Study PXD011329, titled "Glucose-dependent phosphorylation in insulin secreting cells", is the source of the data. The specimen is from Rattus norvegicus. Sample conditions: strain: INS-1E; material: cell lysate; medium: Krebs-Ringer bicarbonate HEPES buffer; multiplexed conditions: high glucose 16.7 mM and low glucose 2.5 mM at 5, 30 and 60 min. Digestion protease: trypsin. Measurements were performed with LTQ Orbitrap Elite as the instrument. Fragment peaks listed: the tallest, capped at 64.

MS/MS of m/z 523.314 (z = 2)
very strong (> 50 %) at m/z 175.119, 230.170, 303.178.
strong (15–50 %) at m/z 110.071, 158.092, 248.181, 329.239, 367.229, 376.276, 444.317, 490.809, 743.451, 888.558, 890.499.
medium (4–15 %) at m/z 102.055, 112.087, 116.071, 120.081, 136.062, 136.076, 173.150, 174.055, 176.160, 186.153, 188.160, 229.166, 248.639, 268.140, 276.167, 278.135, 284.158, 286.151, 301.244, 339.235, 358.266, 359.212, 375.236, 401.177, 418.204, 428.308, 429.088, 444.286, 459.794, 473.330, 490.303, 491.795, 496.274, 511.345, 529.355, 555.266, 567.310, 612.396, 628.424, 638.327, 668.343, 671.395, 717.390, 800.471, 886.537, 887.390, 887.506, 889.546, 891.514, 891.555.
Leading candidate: [TMT6plex]-VVTVDGAR
Reliability: 0.99
Mods: a TMT 6/10/11-plex tag on the N-terminus | Chemical formula: C42[13C]4H81N12[15N]O14 | Bonds covered: 7 of 7 | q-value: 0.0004 | Protein: small monomeric GTPase (Rab37, A0A8I6ALE4) | Location: 101-108 | Protein's organism: Rattus norvegicus | Measured neutral mass: 1044.613 Da | Residues the ladder does not order: none
Annotated peaks: 112.087 R-NH3 immonium; 158.092 y1-NH3; 175.119 y1; 230.170 tag ion; 286.151 y3-NH3; 301.244 a1; 303.178 y3; 329.239 b1; 401.177 y4-NH3; 418.204 y4; 428.308 b2; 511.345 b3-H2O; 529.355 b3; 628.424 b4; 717.390 y7; 743.451 b5; 800.471 b6